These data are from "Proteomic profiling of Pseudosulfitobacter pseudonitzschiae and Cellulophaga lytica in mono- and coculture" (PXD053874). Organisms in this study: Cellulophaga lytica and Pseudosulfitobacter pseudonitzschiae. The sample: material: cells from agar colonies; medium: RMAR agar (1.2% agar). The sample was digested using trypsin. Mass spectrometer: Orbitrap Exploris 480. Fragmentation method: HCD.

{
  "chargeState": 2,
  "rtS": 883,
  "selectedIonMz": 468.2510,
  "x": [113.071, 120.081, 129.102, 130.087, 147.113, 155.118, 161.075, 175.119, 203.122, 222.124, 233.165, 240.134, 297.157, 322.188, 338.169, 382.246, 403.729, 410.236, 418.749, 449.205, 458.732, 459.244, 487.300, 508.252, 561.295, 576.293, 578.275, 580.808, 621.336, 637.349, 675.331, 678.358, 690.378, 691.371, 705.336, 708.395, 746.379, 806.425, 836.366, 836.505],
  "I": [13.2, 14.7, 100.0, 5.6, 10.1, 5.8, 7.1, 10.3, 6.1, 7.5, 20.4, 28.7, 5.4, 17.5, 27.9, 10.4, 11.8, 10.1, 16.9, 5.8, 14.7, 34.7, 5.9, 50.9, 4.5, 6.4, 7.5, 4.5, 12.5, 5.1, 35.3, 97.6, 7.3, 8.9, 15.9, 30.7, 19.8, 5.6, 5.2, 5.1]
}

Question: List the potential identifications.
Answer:
- EKGIGEFR (0.99)

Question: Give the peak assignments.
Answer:
120.081  immonium F
175.119  y1
240.134  b2-H2O
297.157  b3-H2O
322.188  y2
403.729  y7 2+
410.236  b4-H2O
459.244  precursor-H2O 2+
508.252  y4
621.336  y5
678.358  y6